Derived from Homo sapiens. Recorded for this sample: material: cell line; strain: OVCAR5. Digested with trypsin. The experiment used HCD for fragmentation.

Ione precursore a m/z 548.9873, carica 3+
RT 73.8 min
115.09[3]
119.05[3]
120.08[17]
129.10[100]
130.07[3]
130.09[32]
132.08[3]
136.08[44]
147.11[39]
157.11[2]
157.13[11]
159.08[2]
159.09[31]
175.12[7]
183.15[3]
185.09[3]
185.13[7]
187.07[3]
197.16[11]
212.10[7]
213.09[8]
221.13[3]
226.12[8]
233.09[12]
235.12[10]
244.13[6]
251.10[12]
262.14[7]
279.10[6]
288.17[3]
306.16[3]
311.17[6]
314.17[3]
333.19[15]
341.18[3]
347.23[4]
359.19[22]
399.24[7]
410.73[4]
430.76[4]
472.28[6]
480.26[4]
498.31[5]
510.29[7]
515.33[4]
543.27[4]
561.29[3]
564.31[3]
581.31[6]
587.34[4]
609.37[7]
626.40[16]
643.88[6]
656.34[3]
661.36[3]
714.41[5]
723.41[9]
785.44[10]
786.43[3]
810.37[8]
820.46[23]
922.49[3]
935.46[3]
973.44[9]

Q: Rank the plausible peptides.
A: RLEVKPHALELPDK
P(correct): 0.99

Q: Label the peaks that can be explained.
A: 129.10: y1-H2O | 130.09: y1-NH3 | 147.11: y1 | 244.13: y2-H2O | 262.14: y2 | 306.16: internal PHA | 314.17: internal ALE | 341.18: y3-H2O | 359.19: y3 | 399.24: b3 | 430.76: b7^2 | 472.28: y4 | 498.31: b4 | 587.34: b10^2 | 609.37: b5-NH3 | 626.40: b5 | 643.88: b11^2 | 661.36: internal PHALEL | 714.41: y6 | 785.44: y7 | 922.49: y8

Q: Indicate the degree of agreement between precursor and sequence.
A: m/z calculated: 548.9859. Resulting error: +2.5 ppm.

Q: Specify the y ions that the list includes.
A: y1, y2, y3, y4, y6, y7 and y8.

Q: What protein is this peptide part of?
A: Ribosomal protein uL30-like (RPL7L1, Q6DKI1), residues 80 to 93.

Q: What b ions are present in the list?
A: b3, b4, b5, b7, b10 and b11.